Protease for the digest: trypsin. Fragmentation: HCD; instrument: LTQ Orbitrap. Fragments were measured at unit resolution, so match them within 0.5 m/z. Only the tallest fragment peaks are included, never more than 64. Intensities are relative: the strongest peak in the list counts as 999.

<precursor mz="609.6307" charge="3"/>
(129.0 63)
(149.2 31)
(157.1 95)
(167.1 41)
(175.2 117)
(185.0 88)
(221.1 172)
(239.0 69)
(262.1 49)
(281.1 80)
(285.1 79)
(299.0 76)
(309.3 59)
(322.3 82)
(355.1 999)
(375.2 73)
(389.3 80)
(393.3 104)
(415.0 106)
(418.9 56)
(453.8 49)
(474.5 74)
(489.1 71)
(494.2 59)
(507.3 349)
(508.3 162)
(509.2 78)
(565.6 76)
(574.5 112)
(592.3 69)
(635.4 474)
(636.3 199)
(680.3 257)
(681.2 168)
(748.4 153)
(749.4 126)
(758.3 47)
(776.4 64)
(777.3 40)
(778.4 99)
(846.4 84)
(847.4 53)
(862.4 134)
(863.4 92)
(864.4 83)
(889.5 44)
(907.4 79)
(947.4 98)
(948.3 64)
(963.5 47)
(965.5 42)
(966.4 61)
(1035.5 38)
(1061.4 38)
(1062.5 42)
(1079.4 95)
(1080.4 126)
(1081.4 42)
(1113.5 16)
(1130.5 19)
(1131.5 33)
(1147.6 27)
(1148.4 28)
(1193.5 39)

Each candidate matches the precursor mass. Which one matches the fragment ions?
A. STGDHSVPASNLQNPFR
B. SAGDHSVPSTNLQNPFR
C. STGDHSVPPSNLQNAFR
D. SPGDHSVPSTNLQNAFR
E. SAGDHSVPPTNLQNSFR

D
Matches among the b and y ions: 3 for A, 4 for B, 10 for C, 19 for D and 4 for E.

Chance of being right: 0.99
Peak annotations: 157.1 = a2 or y1-H2O, 167.1 = b2-H2O, 175.2 = y1, 185.0 = b2, 322.3 = y2, 389.3 = b8++, 393.3 = y3, 494.2 = b5, 507.3 = y4, 574.5 = y10++, 635.4 = y5, 636.3 = y5 M+1, 680.3 = b7, 748.4 = y6, 846.4 = b9-H2O, 847.4 = b9-H2O M+1, 862.4 = y7, 863.4 = y7 M+1, 947.4 = b10-H2O, 948.3 = b10-H2O M+1, 963.5 = y8, 965.5 = b10, 1062.5 = b11-NH3, 1079.4 = b11, 1130.5 = y10-NH3, 1147.6 = y10